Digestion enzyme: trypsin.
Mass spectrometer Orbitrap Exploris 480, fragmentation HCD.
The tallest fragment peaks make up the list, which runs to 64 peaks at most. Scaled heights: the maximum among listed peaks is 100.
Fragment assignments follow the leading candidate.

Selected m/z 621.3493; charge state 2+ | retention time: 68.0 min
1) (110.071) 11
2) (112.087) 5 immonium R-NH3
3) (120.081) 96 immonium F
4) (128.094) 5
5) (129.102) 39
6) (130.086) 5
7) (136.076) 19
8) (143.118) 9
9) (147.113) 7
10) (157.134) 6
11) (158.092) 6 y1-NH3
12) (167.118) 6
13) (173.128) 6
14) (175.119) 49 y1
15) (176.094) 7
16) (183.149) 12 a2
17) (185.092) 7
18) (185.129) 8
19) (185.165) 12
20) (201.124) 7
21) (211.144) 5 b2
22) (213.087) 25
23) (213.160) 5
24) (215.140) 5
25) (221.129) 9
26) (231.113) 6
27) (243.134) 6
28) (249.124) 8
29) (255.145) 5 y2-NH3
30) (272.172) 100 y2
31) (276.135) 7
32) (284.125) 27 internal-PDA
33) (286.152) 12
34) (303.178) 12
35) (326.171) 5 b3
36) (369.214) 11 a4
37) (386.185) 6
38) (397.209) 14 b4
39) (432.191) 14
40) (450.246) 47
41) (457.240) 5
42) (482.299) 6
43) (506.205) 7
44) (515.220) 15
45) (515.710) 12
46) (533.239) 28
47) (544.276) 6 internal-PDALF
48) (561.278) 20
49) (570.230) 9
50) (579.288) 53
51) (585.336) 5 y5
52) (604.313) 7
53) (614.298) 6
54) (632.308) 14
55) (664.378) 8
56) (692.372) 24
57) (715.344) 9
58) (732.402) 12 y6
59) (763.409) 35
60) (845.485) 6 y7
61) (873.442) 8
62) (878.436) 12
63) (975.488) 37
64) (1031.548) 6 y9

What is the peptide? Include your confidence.
#1 LPDALFVVDPR: 0.99

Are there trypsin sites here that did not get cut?
None.

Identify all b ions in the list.
b2, b3 and b4.

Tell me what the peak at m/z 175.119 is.
Ion: y1. m/z: 175.119. Corresponds to the last residue (R), charge 1+.

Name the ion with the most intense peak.
m/z 272.172 is identified as y2, representing the last 2 residues (PR), charge 1+.